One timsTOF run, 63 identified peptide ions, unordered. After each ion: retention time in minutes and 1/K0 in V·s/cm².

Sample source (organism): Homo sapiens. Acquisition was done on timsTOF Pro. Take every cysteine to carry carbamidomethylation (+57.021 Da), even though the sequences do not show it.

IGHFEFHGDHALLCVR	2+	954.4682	49.7	1.219
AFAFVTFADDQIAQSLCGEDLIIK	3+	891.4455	106.1	1.132
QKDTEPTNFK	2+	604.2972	15.5	0.900
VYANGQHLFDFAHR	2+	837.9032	47.4	1.146
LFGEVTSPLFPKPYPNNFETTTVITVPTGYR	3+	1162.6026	93.1	1.143
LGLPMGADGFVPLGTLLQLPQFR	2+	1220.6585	110.9	1.321
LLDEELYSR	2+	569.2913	48.6	0.919
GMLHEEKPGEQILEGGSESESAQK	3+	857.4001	38.9	0.990
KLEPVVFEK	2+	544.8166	37.6	0.894
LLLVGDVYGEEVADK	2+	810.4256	71.5	1.083
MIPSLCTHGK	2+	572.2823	29.4	0.909
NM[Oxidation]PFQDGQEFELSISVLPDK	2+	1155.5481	86.6	1.267
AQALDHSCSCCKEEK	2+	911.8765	10.1	1.111
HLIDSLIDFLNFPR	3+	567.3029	105.3	0.869
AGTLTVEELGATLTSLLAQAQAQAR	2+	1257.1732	110.6	1.352
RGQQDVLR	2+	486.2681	9.0	0.831
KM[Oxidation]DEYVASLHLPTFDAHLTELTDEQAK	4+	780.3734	74.5	0.955
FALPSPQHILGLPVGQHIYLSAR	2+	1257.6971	83.3	1.344
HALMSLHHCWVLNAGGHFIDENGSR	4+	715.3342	54.9	0.985
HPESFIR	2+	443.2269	20.1	0.810
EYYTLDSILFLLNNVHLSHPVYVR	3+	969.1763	104.9	1.154
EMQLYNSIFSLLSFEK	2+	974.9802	107.8	1.176
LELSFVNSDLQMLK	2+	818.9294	87.9	1.098
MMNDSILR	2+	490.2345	40.8	0.851
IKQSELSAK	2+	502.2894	10.7	0.857
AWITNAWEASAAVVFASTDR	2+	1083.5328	101.8	1.243
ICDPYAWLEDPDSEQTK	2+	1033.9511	73.2	1.178
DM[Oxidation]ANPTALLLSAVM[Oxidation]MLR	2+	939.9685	111.0	1.149
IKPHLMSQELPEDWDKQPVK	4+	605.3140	48.4	0.896
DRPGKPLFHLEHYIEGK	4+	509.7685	46.0	0.849
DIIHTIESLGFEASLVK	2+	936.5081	104.3	1.160
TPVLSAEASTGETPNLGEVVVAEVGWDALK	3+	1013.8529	102.3	1.194
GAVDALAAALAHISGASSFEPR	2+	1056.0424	99.4	1.322
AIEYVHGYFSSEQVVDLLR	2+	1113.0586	81.4	1.274
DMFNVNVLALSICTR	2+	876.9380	97.8	1.103
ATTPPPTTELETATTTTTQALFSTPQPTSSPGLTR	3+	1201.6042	86.6	1.289
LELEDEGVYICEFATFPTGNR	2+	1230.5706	92.7	1.289
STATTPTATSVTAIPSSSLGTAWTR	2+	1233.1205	70.3	1.300
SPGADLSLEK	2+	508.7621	34.9	0.851
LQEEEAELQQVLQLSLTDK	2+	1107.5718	91.6	1.235
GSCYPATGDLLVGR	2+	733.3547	53.7	1.020
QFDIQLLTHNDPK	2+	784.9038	57.7	1.092
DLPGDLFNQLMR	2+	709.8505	95.7	0.957
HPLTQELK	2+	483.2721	20.0	0.839
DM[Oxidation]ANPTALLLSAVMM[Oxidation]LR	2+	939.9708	110.7	1.159
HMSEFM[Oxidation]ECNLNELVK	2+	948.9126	54.4	1.130
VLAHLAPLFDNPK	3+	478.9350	57.7	0.793
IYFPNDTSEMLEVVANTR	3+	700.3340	90.0	0.971
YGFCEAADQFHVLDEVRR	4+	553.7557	65.6	0.827
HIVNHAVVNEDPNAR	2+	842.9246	22.5	1.072
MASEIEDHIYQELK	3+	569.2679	58.4	0.886
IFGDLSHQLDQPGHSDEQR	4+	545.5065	44.8	0.875
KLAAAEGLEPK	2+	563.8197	27.3	0.941
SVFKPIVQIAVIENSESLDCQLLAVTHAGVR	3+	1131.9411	97.9	1.174
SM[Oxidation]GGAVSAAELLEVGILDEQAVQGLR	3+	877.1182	103.3	1.121
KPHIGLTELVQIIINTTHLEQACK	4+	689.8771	99.4	0.922
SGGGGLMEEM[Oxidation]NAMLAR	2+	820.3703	64.8	1.064
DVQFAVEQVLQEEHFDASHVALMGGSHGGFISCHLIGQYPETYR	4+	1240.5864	93.2	1.275
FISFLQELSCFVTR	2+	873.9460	108.0	1.099
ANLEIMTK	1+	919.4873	36.6	1.101
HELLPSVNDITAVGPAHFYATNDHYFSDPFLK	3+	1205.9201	89.4	1.144
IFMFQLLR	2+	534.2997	86.5	0.895
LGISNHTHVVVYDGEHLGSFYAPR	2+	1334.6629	55.9	1.346